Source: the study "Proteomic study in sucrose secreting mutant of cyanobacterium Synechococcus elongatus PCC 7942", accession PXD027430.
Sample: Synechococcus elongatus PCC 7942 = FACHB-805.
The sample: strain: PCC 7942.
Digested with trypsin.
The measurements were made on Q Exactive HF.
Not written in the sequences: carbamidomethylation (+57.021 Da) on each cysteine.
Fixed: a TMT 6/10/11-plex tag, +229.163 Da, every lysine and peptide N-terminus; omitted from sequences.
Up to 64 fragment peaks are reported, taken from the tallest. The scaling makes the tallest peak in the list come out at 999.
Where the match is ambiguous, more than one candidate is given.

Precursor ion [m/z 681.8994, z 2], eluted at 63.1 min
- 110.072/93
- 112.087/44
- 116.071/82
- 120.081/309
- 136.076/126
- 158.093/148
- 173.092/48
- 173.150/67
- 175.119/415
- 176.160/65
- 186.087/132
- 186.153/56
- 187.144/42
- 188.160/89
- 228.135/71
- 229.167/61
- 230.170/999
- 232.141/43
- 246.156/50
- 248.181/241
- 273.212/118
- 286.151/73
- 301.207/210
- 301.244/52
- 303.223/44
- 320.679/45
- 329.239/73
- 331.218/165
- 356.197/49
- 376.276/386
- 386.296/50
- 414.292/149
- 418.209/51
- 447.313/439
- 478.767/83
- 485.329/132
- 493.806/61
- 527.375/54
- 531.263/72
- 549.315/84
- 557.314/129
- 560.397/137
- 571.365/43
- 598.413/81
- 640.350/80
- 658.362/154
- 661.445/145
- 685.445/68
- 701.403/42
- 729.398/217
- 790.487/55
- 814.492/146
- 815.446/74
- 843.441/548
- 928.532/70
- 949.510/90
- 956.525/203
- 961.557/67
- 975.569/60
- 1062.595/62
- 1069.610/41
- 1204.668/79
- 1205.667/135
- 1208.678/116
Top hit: AIALSEFVQR (very high, 99%)
Molecular formula: C59[13C]4H104N15[15N]O17
Calculated mass: 1361.7870 Da
Cleavages seen: 8 of 9
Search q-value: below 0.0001
Source protein: Xaa-Pro aminopeptidase (Synpcc7942_0075, Q31S62)
Position in protein: 2-11
Fragment assignments: 112.09 is immonium R-NH3 | 120.08 is immonium F | 158.09 is y1-NH3 | 175.12 is y1 | 230.17 is tag ion | 273.21 is a1 | 286.15 is y2-NH3 | 301.21 is b1 | 386.30 is a2 | 414.29 is b2 | 485.33 is b3 | 549.32 is y4 | 598.41 is b4 | 685.45 is b5 | 814.49 is b6 | 949.51 is y8 | 961.56 is b7 | 1062.60 is y9
Probable second peptide in the scan: TPETANLINAETLAK/3 at m/z 682.06, with 376.28 is y1 | 447.31 is y2 | 557.31 is b3 | 560.40 is y3 | 658.36 is b4 | 661.45 is y4 | 729.40 is b5 | 790.49 is y5 | 843.44 is b6 | 956.53 is b7 | 975.57 is y7 | 1069.61 is b8